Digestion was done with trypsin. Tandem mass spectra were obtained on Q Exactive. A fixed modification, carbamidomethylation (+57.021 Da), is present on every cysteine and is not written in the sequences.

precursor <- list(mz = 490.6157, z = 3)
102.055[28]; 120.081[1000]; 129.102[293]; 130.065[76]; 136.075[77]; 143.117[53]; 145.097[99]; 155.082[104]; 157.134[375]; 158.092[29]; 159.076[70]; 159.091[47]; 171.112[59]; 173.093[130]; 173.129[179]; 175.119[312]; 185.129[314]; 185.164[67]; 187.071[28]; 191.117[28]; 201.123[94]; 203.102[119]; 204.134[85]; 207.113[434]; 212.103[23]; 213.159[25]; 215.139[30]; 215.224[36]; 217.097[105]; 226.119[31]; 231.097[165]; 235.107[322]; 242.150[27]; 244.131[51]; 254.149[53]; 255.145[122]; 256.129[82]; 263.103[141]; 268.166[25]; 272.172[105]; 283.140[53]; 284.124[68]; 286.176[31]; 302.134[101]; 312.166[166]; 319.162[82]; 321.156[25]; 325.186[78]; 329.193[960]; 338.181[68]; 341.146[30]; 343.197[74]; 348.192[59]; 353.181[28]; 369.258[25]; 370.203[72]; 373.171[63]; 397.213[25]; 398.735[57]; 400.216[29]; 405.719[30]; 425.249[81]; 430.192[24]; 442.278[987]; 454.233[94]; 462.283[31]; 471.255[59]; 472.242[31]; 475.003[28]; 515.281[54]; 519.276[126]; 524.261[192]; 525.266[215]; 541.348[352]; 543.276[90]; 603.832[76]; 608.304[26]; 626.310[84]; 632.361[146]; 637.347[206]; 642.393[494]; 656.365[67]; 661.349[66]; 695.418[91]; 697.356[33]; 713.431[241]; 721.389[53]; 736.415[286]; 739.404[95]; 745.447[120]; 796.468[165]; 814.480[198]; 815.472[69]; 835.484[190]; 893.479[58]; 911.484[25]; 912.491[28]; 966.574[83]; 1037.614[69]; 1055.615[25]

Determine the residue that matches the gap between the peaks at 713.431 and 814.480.
Gap 101.049: threonine (T), residue mass 101.048.

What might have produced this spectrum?
IATEAGLTATVLGPR, very high, 99%

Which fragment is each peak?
{"102.055": "imm E", "143.117": "int. GL-CO", "145.097": "int. AT-CO", "155.082": "int. GP", "157.134": "a2", "158.092": "y1-NH3", "171.112": "int. GL", "173.093": "int. AT", "173.129": "int. TV-CO", "175.119": "y1", "185.129": "b2", "185.164": "int. VL-CO", "201.123": "int. TV", "203.102": "int. TE-CO", "213.159": "int. VL", "215.139": "int. LT", "231.097": "int. TE", "242.150": "int. AGL", "255.145": "y2-NH3", "268.166": "b3-H2O", "272.172": "y2", "284.124": "int. ATE-H2O", "286.176": "b3", "302.134": "int. ATE", "312.166": "y3-NH3", "329.193": "y3", "343.197": "int. AGLT", "373.171": "int. ATEA", "397.213": "b4-H2O", "398.735": "y8-H2O++", "425.249": "y4-NH3", "442.278": "y4", "515.281": "a6", "525.266": "b6-H2O", "541.348": "y5", "543.276": "b6", "642.393": "y6", "656.365": "b7", "695.418": "y7-H2O", "713.431": "y7", "739.404": "b8-H2O", "796.468": "y8-H2O", "814.480": "y8", "911.484": "b10-H2O", "912.491": "b10-H2O isotope", "966.574": "y10-H2O", "1037.614": "y11-H2O", "1055.615": "y11"}

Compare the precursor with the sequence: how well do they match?
The m/z should be 490.6156 in theory, so the error is +0.2 ppm.

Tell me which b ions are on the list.
b2, b3, b6 and b7.

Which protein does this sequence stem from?
Probable cytosol aminopeptidase (pepA, Q0RCV5), residues 298 to 312.